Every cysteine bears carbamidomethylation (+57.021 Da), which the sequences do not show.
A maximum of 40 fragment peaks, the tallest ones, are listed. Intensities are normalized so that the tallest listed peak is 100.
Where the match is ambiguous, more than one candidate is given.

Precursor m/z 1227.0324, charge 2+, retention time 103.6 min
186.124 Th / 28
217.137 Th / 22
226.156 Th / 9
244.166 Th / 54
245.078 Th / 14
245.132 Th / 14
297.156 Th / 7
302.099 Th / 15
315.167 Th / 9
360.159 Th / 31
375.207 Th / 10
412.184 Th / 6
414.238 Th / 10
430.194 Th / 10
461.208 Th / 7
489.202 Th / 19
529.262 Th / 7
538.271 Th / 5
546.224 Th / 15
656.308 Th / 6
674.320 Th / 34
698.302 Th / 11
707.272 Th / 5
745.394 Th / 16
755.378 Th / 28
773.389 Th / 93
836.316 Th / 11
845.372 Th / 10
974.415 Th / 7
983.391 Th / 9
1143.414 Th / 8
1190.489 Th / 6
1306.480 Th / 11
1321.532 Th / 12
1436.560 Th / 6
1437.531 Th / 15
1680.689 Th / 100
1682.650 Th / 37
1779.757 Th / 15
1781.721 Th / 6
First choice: MLDEGKVPFDMSEEFCYMPK, 0.99
Modified residues: only the fixed ones; Molecular formula: C108H161N23O34S4; Monoisotopic mass: 2452.0459 Da; Precursor mass error: +1.8 ppm; Bond coverage: 15 of 19; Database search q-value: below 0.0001; Measured neutral mass: 2452.050 Da; Order not shown by the fragments: M1-L2, P8-F9, S12-E13, P19-K20
Matched peaks:
186.124 Th / 28 (internal GK)
217.137 Th / 22 (a2)
226.156 Th / 9 (y2-H2O)
244.166 Th / 54 (y2)
245.078 Th / 14 (internal DE)
245.132 Th / 14 (b2)
297.156 Th / 7 (internal EGK-H2O)
302.099 Th / 15 (internal DEG)
315.167 Th / 9 (internal EGK)
360.159 Th / 31 (b3)
375.207 Th / 10 (y3)
412.184 Th / 6 (?)
414.238 Th / 10 (internal EGKV)
430.194 Th / 10 (internal DEGK)
461.208 Th / 7 (a4)
489.202 Th / 19 (b4)
529.262 Th / 7 (?)
538.271 Th / 5 (y4)
546.224 Th / 15 (b5)
656.308 Th / 6 (b6-H2O)
674.320 Th / 34 (b6)
698.302 Th / 11 (y5)
707.272 Th / 5 (internal PFDMSE)
745.394 Th / 16 (a7)
755.378 Th / 28 (b7-H2O)
773.389 Th / 93 (b7)
836.316 Th / 11 (?)
845.372 Th / 10 (y6)
974.415 Th / 7 (y7)
983.391 Th / 9 (?)
1143.414 Th / 8 (?)
1190.489 Th / 6 (y9)
1306.480 Th / 11 (?)
1321.532 Th / 12 (y10)
1436.560 Th / 6 (y11)
1437.531 Th / 15 (?)
1680.689 Th / 100 (y13)
1682.650 Th / 37 (?)
1779.757 Th / 15 (y14)
1781.721 Th / 6 (?)

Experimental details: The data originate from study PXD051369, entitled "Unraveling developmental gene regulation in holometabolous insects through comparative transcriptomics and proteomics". The sample comes from Bombyx mori. The sample: material: whole animal; time: pupa, day 3 post-pupation; stage: pupa. Cleavage enzyme: trypsin. Spectra were acquired by HCD fragmentation; the instrument was Orbitrap Exploris 480.